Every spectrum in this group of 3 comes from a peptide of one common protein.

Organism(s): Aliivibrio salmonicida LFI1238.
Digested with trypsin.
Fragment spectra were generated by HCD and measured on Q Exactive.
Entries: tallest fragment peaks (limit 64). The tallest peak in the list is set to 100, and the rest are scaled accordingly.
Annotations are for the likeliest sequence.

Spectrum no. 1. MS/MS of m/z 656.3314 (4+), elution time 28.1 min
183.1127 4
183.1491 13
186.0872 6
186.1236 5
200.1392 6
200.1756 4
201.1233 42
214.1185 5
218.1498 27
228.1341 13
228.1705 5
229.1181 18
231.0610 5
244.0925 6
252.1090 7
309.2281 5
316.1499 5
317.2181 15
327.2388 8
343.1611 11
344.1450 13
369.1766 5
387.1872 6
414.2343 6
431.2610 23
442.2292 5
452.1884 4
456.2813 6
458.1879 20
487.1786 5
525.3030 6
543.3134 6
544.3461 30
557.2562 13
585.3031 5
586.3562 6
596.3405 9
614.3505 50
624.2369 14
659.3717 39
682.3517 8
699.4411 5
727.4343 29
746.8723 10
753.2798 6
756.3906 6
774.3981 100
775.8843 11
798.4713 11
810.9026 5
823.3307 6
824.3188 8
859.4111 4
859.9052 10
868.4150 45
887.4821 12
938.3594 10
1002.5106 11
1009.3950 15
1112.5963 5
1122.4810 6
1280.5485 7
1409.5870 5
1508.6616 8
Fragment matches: int(AN) 186.0872, int(NV-CO) 186.1236, y2-H2O 200.1392, a2 200.1756, y2-NH3 201.1233, int(NV) 214.1185, y2 218.1498, int(LN) 228.1341, b2 228.1705, int(VE) 229.1181, int(DD) 231.0610, int(NE) 244.0925, int(HN) 252.1090, b3-H2O 309.2281, int(VES) 316.1499, y3 317.2181, b3 327.2388, int(DLN) 343.1611, int(DID) 344.1450, int(VESA) 387.1872, y4-NH3 414.2343, y4 431.2610, int(DLNV) 442.2292, int(NAEH) 452.1884, b4 456.2813, int(DDLN) 458.1879, b5-H2O 525.3030, b5 543.3134, y5 544.3461, a6 586.3562, b6-H2O 596.3405, b6 614.3505, y6 659.3717, b13²⁺ 682.3517, a7 699.4411, b7 727.4343, b14²⁺ 746.8723, y7-H2O 756.3906, y7 774.3981, b8 798.4713, b16²⁺ 810.9026, b17-H2O²⁺ 859.4111, b17-NH3²⁺ 859.9052, b17²⁺ 868.4150, y8 887.4821, y9 1002.5106, b11 1112.5963
Suggested sequence: KVVESAIANAEHNEGADIDDLNVAK
Confidence: near certain

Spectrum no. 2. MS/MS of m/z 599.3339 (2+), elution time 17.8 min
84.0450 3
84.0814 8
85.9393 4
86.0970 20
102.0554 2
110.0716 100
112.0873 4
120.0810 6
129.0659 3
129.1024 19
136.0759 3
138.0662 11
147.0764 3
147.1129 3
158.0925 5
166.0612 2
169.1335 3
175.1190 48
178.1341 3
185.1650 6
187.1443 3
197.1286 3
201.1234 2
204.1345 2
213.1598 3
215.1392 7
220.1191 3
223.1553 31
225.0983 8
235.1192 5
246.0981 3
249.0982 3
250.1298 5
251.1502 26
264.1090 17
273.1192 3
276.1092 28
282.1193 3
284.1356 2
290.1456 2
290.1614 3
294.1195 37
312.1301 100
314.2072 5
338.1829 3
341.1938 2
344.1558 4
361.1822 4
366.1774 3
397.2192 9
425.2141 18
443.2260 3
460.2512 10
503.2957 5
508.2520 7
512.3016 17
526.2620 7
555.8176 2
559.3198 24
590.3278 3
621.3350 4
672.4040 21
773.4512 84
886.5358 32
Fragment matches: Imm-L/I 86.0970, Imm-H 110.0716, Imm-R-NH3 112.0873, a2 147.0764, y1-NH3 158.0925, y1 175.1190, int(IV-CO) 185.1650, int(IT-CO) 187.1443, int(IT-H2O) 197.1286, int(IV) 213.1598, int(IT) 215.1392, int(HI-CO) 223.1553, int(SH) 225.0983, int(HI) 251.1502, y2-NH3 273.1192, a3 284.1356, y2 290.1456, b3-H2O 294.1195, b3 312.1301, int(TIV) 314.2072, int(SHI) 338.1829, y3-NH3 344.1558, y3 361.1822, a4 397.2192, b4 425.2141, y4-NH3 443.2260, y4 460.2512, y9-H2O²⁺ 503.2957, b5-H2O 508.2520, y9²⁺ 512.3016, b5 526.2620, y10²⁺ 555.8176, y5 559.3198, precursor-H2O²⁺ 590.3278, b6-H2O 621.3350, y6 672.4040, y7 773.4512, y8 886.5358
Suggested sequence: SSHITIVVADR
Confidence: near certain

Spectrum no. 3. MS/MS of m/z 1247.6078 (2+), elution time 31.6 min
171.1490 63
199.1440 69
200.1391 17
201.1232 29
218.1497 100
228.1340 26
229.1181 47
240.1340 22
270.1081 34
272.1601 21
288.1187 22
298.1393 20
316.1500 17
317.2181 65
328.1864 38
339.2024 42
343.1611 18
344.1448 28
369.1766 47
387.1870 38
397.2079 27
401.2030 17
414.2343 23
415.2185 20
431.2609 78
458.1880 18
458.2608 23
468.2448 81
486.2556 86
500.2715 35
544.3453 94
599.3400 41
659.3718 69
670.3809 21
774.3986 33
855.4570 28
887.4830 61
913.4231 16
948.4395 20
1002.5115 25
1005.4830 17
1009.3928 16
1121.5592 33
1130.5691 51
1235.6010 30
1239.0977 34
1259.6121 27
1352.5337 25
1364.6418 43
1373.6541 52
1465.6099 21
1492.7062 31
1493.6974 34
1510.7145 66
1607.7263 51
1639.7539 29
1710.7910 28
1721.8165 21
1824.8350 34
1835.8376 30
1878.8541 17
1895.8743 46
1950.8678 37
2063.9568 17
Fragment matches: a2 171.1490, b2 199.1440, y2-H2O 200.1391, y2-NH3 201.1232, y2 218.1497, int(LN) 228.1340, int(VE) 229.1181, int(ESA-H2O) 270.1081, int(SAI) 272.1601, int(ESA) 288.1187, int(VES-H2O) 298.1393, int(VES) 316.1500, y3 317.2181, b3 328.1864, int(DLN) 343.1611, int(DID) 344.1448, int(VESA) 387.1870, b4-H2O 397.2079, int(ESAI) 401.2030, y4-NH3 414.2343, b4 415.2185, y4 431.2609, int(DDLN) 458.1880, a5 458.2608, b5-H2O 468.2448, b5 486.2556, y5 544.3453, b6 599.3400, y6 659.3718, b7 670.3809, y7 774.3986, b9 855.4570, y8 887.4830, y18²⁺ 948.4395, y9 1002.5115, b11 1121.5592, y11 1130.5691, b12 1235.6010, precursor-NH3²⁺ 1239.0977, y12 1259.6121, b13 1364.6418, y13 1373.6541, b15 1492.7062, y14-NH3 1493.6974, y14 1510.7145, b16 1607.7263, y15 1639.7539, y16 1710.7910, y17 1824.8350, b18 1835.8376, y18-NH3 1878.8541, y18 1895.8743, b19 1950.8678, b20 2063.9568
Suggested sequence: VVESAIANAEHNEGADIDDLNVAK
Confidence: near certain

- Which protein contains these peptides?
  Large ribosomal subunit protein uL22 (rplV, B6EPT0).

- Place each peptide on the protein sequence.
  KVVESAIANAEHNEGADIDDLNVAK (49-73), VVESAIANAEHNEGADIDDLNVAK (50-73), SSHITIVVADR (100-110).

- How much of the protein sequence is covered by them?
  36 of 110 residues (33%).